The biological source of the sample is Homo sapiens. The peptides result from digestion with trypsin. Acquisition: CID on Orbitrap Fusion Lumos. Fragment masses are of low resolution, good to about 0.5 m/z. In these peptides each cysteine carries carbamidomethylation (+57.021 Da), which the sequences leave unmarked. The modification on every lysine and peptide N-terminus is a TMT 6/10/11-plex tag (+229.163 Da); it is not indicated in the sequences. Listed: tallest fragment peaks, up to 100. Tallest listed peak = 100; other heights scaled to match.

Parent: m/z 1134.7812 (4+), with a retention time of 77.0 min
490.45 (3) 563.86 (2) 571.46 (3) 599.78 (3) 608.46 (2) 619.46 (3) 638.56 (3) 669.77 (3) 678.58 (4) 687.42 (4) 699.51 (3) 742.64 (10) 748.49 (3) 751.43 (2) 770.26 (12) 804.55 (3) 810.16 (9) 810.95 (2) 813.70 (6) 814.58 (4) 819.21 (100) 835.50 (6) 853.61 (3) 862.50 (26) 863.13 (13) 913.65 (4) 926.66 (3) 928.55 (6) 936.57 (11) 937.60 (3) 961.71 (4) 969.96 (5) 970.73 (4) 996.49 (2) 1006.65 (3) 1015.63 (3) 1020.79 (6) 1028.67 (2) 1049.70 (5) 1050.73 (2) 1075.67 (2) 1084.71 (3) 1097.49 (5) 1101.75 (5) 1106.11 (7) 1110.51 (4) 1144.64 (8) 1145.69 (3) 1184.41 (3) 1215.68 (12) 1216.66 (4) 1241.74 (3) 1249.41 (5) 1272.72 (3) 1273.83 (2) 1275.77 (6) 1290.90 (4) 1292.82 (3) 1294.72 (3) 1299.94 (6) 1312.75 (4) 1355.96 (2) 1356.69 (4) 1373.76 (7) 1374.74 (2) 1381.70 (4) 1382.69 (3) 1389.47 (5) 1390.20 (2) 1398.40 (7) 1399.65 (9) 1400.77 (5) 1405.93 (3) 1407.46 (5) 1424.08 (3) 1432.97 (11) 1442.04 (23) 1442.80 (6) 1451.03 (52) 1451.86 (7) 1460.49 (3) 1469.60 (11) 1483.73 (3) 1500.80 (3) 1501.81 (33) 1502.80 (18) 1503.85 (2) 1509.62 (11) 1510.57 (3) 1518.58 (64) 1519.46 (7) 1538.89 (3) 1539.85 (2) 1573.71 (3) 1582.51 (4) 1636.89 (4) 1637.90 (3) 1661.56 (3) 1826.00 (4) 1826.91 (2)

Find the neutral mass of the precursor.
Applying (m/z − 1.00728) × 4 yields 4535.096 Da.

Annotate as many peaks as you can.
490.45 is y2 +NK, 619.46 is y3 +E, 748.49 is y4 +E, 835.50 is y5 +S, 936.57 is y6 +T, 1049.70 is y7 +L, 1275.77 is y9 +PE, 1636.89 is y12 +PPS[+79.9663], 819.21 is y12++, 862.50 is y13++ +S, 1241.74 is y20++, 1518.58 is y25++, 571.46 is b3 +NVQ, 699.51 is b4 +Q, 928.55 is b6 +DN, 1015.63 is b7 +S, 1144.64 is b8 +E, 1215.68 is b9 +A, 1272.72 is b10 +G, 1373.76 is b11 +T, 1501.81 is b12 +Q, 1826.00 is b15 +PQV, 1451.03 is b25++, 1538.89 is y12-H3PO4, 810.16 is y12-H2O++, 1483.73 is b12-H2O, 1442.04 is b25-H2O++, 770.26 is y12-H3PO4++ or y11++, 1469.60 is y25-H3PO4++ or y24++, 1509.62 is y25-H2O++ or y25-NH3++, 937.60 is y6 isotope, 1050.73 is y7 isotope, 1145.69 is b8 isotope, 1216.66 is b9 isotope, 1273.83 is b10 isotope, 1374.74 is b11 isotope, 1502.80 is b12 isotope, 1637.90 is y12 isotope, 1826.91 is b15 isotope

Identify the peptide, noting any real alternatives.
NVQQDNSEAGTQPQVQTDAQQTSQSPPS[+79.9663]PELTSEENK
Reliability: 98%
Next best: none found

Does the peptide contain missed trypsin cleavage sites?
It has none.

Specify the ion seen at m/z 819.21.
It is y12++ at m/z 819.21: the last 12 residues (PPSPELTSEENK), charge 2+.

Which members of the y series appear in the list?
y2, y3, y4, y5, y6, y7, y9, y12, y13, y20 and y25.

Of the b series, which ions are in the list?
b3, b4, b6, b7, b8, b9, b10, b11, b12, b15 and b25.